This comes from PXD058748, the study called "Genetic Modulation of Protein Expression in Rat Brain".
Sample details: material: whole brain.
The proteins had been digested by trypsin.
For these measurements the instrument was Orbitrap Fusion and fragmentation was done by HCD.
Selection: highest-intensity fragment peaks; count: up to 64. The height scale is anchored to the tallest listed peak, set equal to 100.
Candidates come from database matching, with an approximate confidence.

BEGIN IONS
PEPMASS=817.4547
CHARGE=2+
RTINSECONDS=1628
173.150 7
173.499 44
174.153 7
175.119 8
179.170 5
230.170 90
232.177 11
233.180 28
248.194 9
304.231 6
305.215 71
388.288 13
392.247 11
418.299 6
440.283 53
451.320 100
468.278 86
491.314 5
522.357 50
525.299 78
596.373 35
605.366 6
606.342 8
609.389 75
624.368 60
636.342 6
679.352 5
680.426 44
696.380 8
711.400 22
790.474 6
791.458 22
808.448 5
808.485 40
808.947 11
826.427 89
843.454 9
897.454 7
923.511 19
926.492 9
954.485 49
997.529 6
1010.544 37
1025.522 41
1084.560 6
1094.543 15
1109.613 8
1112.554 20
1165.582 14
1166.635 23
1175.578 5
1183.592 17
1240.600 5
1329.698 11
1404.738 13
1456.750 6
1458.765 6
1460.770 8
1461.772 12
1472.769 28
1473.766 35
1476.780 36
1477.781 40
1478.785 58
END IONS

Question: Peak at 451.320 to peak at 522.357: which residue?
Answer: Gap: 71.037 | Match: alanine (A) | Residue mass: 71.037

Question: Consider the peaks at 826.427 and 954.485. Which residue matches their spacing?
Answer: A gap of 128.058 fits glutamine (Q), residue mass 128.059.

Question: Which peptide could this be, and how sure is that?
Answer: (+304.21)-YGVSDQASAK(+304.21)
Conf.: secure

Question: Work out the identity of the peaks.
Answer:
- y1, 451.320
- y2, 522.357
- y3, 609.389
- y4, 680.426
- y5, 808.485
- y6, 923.511
- y7, 1010.544
- y8, 1109.613
- y9, 1166.635
- b1, 468.278
- b2, 525.299
- b3, 624.368
- b4, 711.400
- b5, 826.427
- b6, 954.485
- b7, 1025.522
- b8, 1112.554
- b9, 1183.592
- y5-H2O, 790.474
- y5-NH3, 791.458
- b8-H2O, 1094.543
- b9-H2O, 1165.582
- a1, 440.283
- a3, 596.373
- a6, 926.492
- a7, 997.529
- a8, 1084.560
- parent-H2O^2+, 808.448
- parent-NH3^2+, 808.947
- intact tag, 305.215

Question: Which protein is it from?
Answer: Rho GTPase-activating protein 21 (Arhgap21, A0A8I6GDA1), residues 307 to 316.